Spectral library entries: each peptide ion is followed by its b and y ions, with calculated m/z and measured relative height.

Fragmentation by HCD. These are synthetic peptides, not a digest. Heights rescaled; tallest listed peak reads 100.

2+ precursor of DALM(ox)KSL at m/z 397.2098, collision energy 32
• [132.102,27] y1
• [187.071,73] b2
• [219.134,12] y2
• [300.155,22] b3
• [304.178,29] y5²⁺
• [339.696,2] y6²⁺
• [347.229,90] y3
• [447.191,10] b4
• [494.264,100] y4
• [575.286,2] b5
• [607.348,37] y5
• [662.318,10] b6

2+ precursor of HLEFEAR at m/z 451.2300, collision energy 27
• [175.119,9] y1
• [246.156,38] y2
• [251.150,60] b2
• [375.199,2] y3
• [380.193,5] b3
• [522.267,20] y4
• [527.261,3] b4
• [651.310,100] y5
• [656.304,11] b5
• [727.341,2] b6
• [764.394,74] y6

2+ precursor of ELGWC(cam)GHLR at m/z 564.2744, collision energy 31
• [175.119,17] y1
• [243.134,9] b2
• [288.203,13] y2
• [300.155,5] b3
• [321.661,10] y5²⁺
• [414.700,9] y6²⁺
• [425.262,10] y3
• [443.211,42] y7²⁺
• [482.283,48] y4
• [486.235,1] b4
• [499.753,17] y8²⁺
• [642.314,100] y5
• [828.393,16] y6
• [885.415,90] y7
• [953.430,2] b8

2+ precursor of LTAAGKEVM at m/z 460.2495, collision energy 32
• [150.058,67] y1
• [215.139,100] b2
• [249.127,8] y2
• [357.213,13] b4
• [378.169,3] y3
• [414.235,38] b5
• [506.264,18] y4
• [563.286,53] y5
• [634.323,61] y6
• [671.372,26] b7
• [705.360,75] y7
• [770.441,8] b8
• [806.408,29] y8

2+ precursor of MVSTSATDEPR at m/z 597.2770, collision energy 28
• [231.116,32] b2
• [272.172,10] y2
• [318.148,8] b3
• [401.214,4] y3
• [482.223,3] y9²⁺
• [516.241,5] y4
• [617.289,14] y5
• [688.326,17] y6
• [775.358,23] y7
• [876.406,18] y8
• [963.438,100] y9
• [1062.506,7] y10

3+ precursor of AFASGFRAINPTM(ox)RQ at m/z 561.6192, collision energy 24
• [219.113,45] b2
• [290.150,11] b3
• [324.660,8] y5²⁺
• [377.182,3] b4
• [381.682,3] y6²⁺
• [404.709,1] b8²⁺
• [450.213,1] y3
• [518.272,1] b10²⁺
• [551.261,1] y4
• [551.793,1] y9²⁺
• [625.327,4] y10²⁺
• [648.313,9] y5
• [653.838,18] y11²⁺
• [697.354,46] y12²⁺
• [732.872,100] y13²⁺
• [762.356,3] y6
• [806.407,2] y14²⁺
• [808.410,2] b8
• [921.494,1] b9
• [1035.537,2] b10

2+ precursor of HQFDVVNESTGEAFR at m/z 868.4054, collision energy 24
• [175.119,6] y1
• [266.125,84] b2
• [322.187,3] y2
• [393.224,7] y3
• [413.193,10] b3
• [528.220,21] b4
• [579.289,5] y5
• [627.289,21] b5
• [680.336,7] y6
• [726.357,16] b6
• [767.368,22] y7
• [799.876,21] y14²⁺
• [840.400,6] b7
• [896.411,11] y8
• [969.442,10] b8
• [1010.454,41] y9
• [1109.522,38] y10
• [1157.522,3] b10
• [1208.591,20] y11
• [1323.618,26] y12
• [1343.586,4] b12
• [1470.686,100] y13
• [1598.745,14] y14

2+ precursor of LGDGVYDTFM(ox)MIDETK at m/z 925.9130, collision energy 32
• [147.113,17] y1
• [171.113,21] b2
• [248.160,52] y2
• [286.140,59] b3
• [343.161,88] b4
• [377.203,28] y3
• [442.230,56] b5
• [492.230,96] y4
• [566.257,2] y9²⁺
• [605.314,53] y5
• [705.302,7] y11²⁺
• [720.320,13] b7
• [736.355,28] y6
• [821.368,7] b8
• [883.390,43] y7
• [968.436,7] b9
• [1030.458,42] y8
• [1115.471,2] b10
• [1131.506,55] y9
• [1246.512,80] b11
• [1409.596,100] y11
• [1508.665,3] y12
• [1565.686,3] y13

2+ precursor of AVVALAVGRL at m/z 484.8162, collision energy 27
• [132.102,1] y1
• [171.113,68] b2
• [270.181,44] b3
• [288.203,2] y2
• [314.711,7] y6²⁺
• [341.218,32] b4
• [345.224,26] y3
• [399.763,3] y8²⁺
• [444.293,41] y4
• [454.302,11] b5
• [515.330,98] y5
• [525.340,8] b6
• [628.414,78] y6
• [699.451,100] y7
• [798.520,68] y8
• [837.531,1] b9